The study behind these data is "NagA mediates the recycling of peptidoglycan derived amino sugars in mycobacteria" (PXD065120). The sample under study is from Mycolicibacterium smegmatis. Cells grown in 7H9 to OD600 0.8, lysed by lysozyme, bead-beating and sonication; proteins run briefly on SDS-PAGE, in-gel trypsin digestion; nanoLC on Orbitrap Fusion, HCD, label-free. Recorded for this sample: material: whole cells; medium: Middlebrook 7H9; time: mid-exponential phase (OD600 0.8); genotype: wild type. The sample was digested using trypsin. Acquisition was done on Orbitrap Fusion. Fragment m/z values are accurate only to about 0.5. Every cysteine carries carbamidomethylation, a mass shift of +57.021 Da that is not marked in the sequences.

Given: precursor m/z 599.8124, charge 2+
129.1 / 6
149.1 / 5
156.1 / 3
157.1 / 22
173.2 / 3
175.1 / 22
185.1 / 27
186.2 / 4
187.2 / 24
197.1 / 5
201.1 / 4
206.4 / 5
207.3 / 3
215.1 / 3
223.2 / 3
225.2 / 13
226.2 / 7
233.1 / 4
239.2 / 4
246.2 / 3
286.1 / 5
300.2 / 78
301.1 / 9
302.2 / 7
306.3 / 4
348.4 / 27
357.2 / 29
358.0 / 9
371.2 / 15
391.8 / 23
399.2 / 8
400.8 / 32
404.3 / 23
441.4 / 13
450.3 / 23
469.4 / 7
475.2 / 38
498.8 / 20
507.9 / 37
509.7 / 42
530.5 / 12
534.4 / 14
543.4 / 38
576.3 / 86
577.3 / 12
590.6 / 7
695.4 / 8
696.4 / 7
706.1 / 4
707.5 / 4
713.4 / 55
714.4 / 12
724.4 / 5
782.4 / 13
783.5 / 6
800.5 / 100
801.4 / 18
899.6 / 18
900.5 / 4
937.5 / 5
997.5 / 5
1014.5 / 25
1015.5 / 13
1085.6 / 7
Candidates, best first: {"LADVSHTAGTAR": "secure"}
Chemical formula: C49H83N17O18
Precursor mass error: +0.0 ppm
Explained intensity: 80%
Bond coverage: 10 of 11
Taxon: Mycolicibacterium smegmatis
Measured neutral mass: 1197.610 Da
Residues whose order the peaks leave open: G9-T10
Marked peaks:
ion	m/z
y1	175.1
y2	246.2
y4	404.3
y5	475.2
y6	576.3
y7	713.4
y7(2+)	357.2
y8	800.5
y8(2+)	400.8
y9	899.6
y9(2+)	450.3
y10	1014.5
y10(2+)	507.9
y11	1085.6
y11(2+)	543.4
b2	185.1
b3	300.2
b4	399.2
b7	724.4
y7-18	695.4
y7-18(2+)	348.4
y8-18	782.4
y8-18(2+)	391.8
y9-18(2+)	441.4
y10-17	997.5
y10-18(2+)	498.8
y11-18(2+)	534.4
a4	371.2
a2 or y1-18	157.1
y6 M+1	577.3
y7 M+1	714.4
y8 M+1	801.4
y9 M+1	900.5
y10 M+1	1015.5